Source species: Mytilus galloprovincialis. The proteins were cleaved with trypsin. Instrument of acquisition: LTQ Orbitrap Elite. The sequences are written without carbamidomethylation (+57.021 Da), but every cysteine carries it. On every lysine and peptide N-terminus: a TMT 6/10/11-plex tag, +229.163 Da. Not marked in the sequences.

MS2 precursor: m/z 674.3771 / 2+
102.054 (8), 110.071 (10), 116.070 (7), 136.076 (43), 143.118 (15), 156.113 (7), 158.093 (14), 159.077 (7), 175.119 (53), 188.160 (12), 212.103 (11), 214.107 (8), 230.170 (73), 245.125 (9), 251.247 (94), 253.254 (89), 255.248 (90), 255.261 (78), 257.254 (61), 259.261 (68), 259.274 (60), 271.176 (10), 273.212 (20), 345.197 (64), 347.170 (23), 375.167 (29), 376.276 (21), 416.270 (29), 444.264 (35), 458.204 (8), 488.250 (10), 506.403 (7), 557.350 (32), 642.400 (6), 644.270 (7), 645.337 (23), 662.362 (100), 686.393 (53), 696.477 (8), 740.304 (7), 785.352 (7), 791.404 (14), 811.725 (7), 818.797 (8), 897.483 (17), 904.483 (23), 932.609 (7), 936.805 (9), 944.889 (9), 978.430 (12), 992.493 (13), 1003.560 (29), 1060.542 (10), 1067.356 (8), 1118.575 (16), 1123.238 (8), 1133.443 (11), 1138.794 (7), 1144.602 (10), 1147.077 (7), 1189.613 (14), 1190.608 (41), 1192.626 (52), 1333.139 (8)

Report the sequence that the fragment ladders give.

With m/z 674.3771 and charge 2+, the precursor has a neutral mass of 1346.740 Da.

y ions read from the C-terminal end; the starting point is water plus a proton (19.018):
y1 175.119: +156.101 = R
y(n) 662.362: +487.243 = a gap of unknown composition
y(n) 791.404: +129.042 = E
y(n) 904.483: +113.079 = L/I
y(n) 1003.560: +99.077 = V
Remainder from the last y ion to MH+: 344.19 = D with the terminal +229.16

Reading from the N-terminal end, the b series starts at a proton (1.007):
b1 345.197: +344.190 = D with the terminal +229.16
b2 444.264: +99.067 = V
b3 557.350: +113.086 = L/I
b4 686.393: +129.043 = E
b(n) 897.483: +211.090 = a gap (could be N + P, in either order)
b(n) 1060.542: +163.059 = Y
Between the last b ion and the whole peptide (MH+ - H2O): 269.19 = a gap (could be L/I + R, in either order)

b 1060.542 plus y 175.119 differs from the neutral mass plus two protons by 113.09 = L/I

Combined: DVLE<211.090>YLR. These steps give only the mass of each gap. Leu and Ile weigh the same, so both are written L.

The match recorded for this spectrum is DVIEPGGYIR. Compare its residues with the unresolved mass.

Gap 211.090 -> PGG (211.096)
Its calculated mass is 1346.740 Da, and the precursor gives 1346.740.

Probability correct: 0.99
Marked peaks:
  102.054 imm E
  136.076 imm Y
  158.093 y1-NH3
  175.119 y1
  212.103 PGG internal
  230.170 whole tag
  271.176 y2-NH3
  345.197 b1
  375.167 PGGY internal
  416.270 a2
  444.264 b2
  488.250 PGGYI internal
  557.350 b3
  645.337 y6-NH3
  662.362 y6
  686.393 b4
  791.404 y7
  897.483 b7
  904.483 y8
  1003.560 y9
  1060.542 b8